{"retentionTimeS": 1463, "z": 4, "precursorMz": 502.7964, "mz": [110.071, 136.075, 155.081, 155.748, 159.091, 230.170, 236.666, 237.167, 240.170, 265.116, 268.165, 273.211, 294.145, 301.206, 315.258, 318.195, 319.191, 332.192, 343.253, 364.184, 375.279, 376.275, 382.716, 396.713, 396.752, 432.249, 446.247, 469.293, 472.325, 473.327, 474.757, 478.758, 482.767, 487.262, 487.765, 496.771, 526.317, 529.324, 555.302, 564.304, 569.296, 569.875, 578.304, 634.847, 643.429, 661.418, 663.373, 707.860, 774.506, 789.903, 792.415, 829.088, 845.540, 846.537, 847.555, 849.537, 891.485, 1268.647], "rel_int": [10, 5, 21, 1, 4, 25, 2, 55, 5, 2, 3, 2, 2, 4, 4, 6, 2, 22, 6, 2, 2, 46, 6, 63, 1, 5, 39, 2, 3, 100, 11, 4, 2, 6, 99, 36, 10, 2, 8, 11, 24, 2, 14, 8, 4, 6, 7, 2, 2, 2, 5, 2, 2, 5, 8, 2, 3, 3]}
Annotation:
y2: 473.327
b8-H2O++: 487.765
b6++: 396.713
y2++: 237.167
y1: 376.275
b7++: 446.247
b8++: 496.771
whole tag: 230.170
b9-H2O++: 569.296
b5++: 332.192
int. PG: 155.081
b9++: 578.304
b4: 526.317
Imm-H: 110.071
b10++: 634.847
b5: 663.373
Imm-Y: 136.075
b6: 792.415
b1: 301.206
y4: 643.429
int. LPG: 268.165
b7: 891.485
int. VTY: 364.184
int. TY: 265.116
a1: 273.211
b3: 469.293
Likeliest peptide: [TMT6plex]-APAGHEVTYLPGLPK[TMT6plex]
Confidence in the match: firm, 99%
Mods: a TMT 6/10/11-plex tag on the N-terminus and a TMT 6/10/11-plex tag on K15
Elemental formula: C88[13C]8H152N20[15N]2O24
Error: +0.3 ppm
Bonds covered: 12 of 14

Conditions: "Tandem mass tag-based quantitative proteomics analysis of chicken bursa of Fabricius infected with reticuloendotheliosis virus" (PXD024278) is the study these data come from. Species of origin: Gallus gallus. Experimental condition: strain: specific-pathogen-free chicken; material: bursa of Fabricius; fraction: 8. Enzyme: trypsin. Spectra from Q Exactive Plus, fragmentation method HCD.